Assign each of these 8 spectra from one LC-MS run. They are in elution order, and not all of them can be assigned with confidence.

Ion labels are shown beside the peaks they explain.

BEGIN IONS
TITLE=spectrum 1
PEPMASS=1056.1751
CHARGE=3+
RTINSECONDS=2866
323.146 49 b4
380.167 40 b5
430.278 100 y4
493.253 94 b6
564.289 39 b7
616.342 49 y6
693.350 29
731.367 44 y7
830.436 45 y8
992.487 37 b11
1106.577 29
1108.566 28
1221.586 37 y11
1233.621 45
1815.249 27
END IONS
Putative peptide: AGGHGIAQATQLQGKEM(ox)SYNNYVDADAALR at M+1
Certainty: good, 90%
Alternatives: none
Formula: C133H209N41O47S
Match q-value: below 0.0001

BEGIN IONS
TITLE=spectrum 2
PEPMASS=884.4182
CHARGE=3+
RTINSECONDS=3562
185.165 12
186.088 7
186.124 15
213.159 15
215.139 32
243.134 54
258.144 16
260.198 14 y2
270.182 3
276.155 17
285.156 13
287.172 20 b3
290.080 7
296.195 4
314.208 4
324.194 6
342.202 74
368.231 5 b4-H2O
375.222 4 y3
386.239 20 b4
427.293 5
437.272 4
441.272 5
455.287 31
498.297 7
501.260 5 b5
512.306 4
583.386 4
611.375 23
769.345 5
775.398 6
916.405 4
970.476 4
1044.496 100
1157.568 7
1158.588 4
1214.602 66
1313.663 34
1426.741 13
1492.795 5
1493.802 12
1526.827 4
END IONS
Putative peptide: TGKVDEDGILTC(cam)SM(ox)HDWKWDLK at M+1
Certainty: tentative, 55%
Alternatives: none

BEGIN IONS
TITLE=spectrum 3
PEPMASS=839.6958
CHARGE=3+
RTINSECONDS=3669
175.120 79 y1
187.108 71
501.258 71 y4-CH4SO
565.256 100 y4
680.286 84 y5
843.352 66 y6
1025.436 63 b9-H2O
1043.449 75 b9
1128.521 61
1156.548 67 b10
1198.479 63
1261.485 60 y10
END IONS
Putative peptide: EAYYGRDTSIVDDSTYDGWM(ox)R at M+1
Certainty: fair, 75%
Alternatives: EAYYGRDTSIVDDSTYDGW(ox)MR at M+1 [speculative, 15%]
The doubt is over which residue is modified.

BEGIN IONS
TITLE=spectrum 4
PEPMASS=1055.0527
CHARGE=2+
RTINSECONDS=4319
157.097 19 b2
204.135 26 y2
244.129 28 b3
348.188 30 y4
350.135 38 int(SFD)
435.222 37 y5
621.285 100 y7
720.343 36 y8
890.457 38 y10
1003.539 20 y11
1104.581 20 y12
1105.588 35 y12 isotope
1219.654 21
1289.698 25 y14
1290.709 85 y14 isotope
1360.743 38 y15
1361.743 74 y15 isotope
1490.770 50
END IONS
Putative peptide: GVSFDLEAGKTLGIVGESGSGK at M+1
Certainty: firm, 99%
Alternatives: none
Formula: C91H150N24O33
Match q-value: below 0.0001

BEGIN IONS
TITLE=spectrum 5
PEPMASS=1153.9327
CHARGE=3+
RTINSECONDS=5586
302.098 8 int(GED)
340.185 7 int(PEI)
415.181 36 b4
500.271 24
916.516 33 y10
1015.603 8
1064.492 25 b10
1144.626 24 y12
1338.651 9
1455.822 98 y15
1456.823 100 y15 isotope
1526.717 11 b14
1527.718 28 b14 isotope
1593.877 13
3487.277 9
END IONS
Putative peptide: LGEDIPTNHSPFFAPEIHPTIEVGVTALSAAAR at M+2
Certainty: tentative, 60%
Alternatives: none

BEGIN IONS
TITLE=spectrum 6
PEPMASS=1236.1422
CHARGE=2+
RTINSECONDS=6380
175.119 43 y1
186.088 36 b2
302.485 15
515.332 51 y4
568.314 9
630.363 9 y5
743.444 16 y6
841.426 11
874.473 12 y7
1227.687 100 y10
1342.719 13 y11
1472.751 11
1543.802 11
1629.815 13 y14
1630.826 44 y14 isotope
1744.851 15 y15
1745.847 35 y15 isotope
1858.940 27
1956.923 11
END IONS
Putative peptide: ANINSLLDSAEDPQKMIDQLVR at M+1
Certainty: good, 85%
Alternatives: ANIN(deam)SLLDSAEDPQKMIDQLVR [speculative, 5%]
The 1 Da shift has two readings: isotope or deamidation.
Formula: C104H176N30O37S
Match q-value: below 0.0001

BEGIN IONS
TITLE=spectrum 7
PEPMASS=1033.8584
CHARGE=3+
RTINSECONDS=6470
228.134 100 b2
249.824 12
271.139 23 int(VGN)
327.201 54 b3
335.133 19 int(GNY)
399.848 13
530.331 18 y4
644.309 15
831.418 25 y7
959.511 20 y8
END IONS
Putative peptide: NLVGNYITSLDM(ox)AGC(cam)SVTLLKADDELLR at M+2
Certainty: tentative, 55%
Alternatives: none

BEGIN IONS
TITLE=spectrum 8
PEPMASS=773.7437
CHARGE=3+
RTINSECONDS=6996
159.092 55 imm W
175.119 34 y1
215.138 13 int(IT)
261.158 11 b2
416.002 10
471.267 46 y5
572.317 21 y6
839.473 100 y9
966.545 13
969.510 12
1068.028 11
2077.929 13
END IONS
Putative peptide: FLLSGFTGEVWLEPGITPGAAR at M+1
Certainty: tentative, 60%
Alternatives: none

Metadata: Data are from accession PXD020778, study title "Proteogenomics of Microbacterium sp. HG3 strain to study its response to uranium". The sample under study is from Microbacterium sp. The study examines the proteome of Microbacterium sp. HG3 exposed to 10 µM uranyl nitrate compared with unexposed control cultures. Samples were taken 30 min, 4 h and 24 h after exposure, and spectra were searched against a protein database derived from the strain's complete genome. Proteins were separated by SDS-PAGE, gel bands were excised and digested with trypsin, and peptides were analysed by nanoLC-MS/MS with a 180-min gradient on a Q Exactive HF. Experimental condition: strain: HG3. Digestion of the proteins employed trypsin. Data were collected on Q Exactive HF.